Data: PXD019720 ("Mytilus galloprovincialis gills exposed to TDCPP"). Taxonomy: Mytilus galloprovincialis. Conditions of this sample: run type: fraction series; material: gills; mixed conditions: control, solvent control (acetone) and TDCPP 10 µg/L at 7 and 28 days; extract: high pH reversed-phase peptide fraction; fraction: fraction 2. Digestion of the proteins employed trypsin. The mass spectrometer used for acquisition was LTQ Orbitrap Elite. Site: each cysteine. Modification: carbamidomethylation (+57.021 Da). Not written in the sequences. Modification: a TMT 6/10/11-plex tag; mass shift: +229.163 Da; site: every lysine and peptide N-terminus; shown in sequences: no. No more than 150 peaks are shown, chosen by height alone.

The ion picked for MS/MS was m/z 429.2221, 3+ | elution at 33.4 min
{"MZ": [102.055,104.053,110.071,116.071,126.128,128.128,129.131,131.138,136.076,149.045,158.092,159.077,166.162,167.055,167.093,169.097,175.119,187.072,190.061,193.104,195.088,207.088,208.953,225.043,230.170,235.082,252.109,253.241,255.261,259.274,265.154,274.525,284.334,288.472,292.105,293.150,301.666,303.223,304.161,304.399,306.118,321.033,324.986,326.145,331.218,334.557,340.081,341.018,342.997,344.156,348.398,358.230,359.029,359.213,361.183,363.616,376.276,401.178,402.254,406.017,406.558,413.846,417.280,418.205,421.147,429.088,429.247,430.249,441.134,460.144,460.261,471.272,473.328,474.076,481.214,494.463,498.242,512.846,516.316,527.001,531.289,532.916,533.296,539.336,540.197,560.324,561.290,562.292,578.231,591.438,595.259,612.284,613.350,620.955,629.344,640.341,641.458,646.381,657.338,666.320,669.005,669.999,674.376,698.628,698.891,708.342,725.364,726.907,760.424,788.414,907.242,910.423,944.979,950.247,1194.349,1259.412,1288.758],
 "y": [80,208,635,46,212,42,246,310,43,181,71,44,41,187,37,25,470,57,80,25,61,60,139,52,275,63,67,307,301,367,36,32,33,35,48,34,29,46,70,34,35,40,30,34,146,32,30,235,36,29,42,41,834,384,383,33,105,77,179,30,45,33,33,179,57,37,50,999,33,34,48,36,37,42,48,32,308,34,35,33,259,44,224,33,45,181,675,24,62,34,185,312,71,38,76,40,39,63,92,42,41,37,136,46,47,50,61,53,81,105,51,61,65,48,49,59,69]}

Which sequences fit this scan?
EAMINHGER (confidence 99%)

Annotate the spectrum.
ion	m/z
y1	175.119
y2	304.161
y3	361.183
y4	498.242
y5	612.284
y6	725.364
b1	359.213
b3	561.290
b4	674.376
b5	788.414
y1-NH3	158.092
y3-NH3	344.156
y4-NH3	481.214
y5-NH3	595.259
y6-NH3	708.342
y8-NH3	910.423
a1	331.218
a2	402.254
a3	533.296
a4	646.381
a5	760.424
GE-CO internal	159.077
HG-CO internal	167.093
GE internal	187.072
HG internal	195.088
NH internal	252.109
imm(E)	102.055
imm(M)	104.053
imm(H)	110.071
tag ion	230.170
reporter ion	126.128
reporter ion	128.128
reporter ion	129.131
reporter ion	131.138
b3 isotope	562.292

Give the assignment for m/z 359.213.
m/z 359.213 is b1: the first residue (E), charge 1+.

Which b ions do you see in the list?
b1, b3, b4 and b5.

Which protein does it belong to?
Calmodulin (MGAL_10B060266, A0A8B6C2H4), residues 159 to 167 (not unique: other genes encoding it, 1).